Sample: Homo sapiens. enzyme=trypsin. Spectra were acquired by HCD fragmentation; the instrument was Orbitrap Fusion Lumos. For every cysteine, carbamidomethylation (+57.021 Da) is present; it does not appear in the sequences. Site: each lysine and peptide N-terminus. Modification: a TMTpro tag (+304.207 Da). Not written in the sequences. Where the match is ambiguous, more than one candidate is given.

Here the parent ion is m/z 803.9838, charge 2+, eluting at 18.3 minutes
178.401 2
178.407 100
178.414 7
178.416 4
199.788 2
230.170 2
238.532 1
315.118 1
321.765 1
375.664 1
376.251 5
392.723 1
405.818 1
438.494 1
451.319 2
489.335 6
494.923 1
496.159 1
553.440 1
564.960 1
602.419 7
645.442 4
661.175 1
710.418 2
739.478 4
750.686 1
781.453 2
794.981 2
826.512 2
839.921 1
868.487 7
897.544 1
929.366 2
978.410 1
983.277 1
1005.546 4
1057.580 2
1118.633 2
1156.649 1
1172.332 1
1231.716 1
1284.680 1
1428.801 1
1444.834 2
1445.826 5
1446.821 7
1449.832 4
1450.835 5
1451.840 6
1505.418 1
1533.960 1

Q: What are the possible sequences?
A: ALIHSACVK
Confidence: 99%

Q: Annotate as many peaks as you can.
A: 376.251 b1 | 451.319 y1 | 489.335 b2 | 602.419 b3 | 710.418 y3 | 739.478 b4 | 781.453 y4 | 794.981 precursor-H2O++ | 826.512 b5 | 868.487 y5 | 897.544 b6 | 1005.546 y6 | 1057.580 b7 | 1118.633 y7 | 1156.649 b8 | 1231.716 y8

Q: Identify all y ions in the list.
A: y1, y3, y4, y5, y6, y7 and y8.

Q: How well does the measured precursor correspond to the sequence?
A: With a calculated m/z of 803.9834, the error comes to +0.5 ppm.

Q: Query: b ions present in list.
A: b1, b2, b3, b4, b5, b6, b7 and b8.

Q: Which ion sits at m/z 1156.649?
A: Ion b8 is the peak at m/z 1156.649: the first 8 residues (ALIHSACV), charge 1+.